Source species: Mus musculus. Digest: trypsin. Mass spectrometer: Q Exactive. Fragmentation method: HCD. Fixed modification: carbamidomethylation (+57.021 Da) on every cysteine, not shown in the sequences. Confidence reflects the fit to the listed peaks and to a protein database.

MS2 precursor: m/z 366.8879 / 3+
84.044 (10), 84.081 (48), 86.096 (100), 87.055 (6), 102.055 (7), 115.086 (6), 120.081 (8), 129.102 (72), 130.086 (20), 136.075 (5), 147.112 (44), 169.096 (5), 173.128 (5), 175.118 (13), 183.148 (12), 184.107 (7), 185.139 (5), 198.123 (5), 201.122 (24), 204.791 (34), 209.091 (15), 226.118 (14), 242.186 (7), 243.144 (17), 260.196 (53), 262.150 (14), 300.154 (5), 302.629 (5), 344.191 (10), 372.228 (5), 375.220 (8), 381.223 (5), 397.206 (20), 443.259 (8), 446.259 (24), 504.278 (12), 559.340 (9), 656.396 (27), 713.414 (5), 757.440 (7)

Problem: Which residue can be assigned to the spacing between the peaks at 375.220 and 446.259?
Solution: For a gap of 71.039, the match is alanine (A), with residue mass 71.037.

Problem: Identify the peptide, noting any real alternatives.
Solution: VNKTPIADLK - 0.99

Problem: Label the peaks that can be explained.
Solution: 86.096 [imm. L/I], 129.102 [y1-H2O], 260.196 [y2], 84.081 [imm. K-NH3], 147.112 [y1], 656.396 [y6], 446.259 [y4], 397.206 [internal-PIAD], 130.086 [y1-NH3], 243.144 [internal-NK], 262.150 [b5-NH3++], 344.191 [internal-NKT], 559.340 [y5], 375.220 [y3], 443.259 [b4], 757.440 [y7], 242.186 [y2-H2O], 87.055 [imm. N], 300.154 [internal-IAD]

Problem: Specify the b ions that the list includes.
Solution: b4.

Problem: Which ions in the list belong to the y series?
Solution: y1, y2, y3, y4, y5, y6 and y7.

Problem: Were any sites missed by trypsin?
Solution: The peptide has 1, after K3.

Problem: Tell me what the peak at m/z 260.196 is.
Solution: The annotation at m/z 260.196 is y2, which stands for the last 2 residues (LK), charge 1+.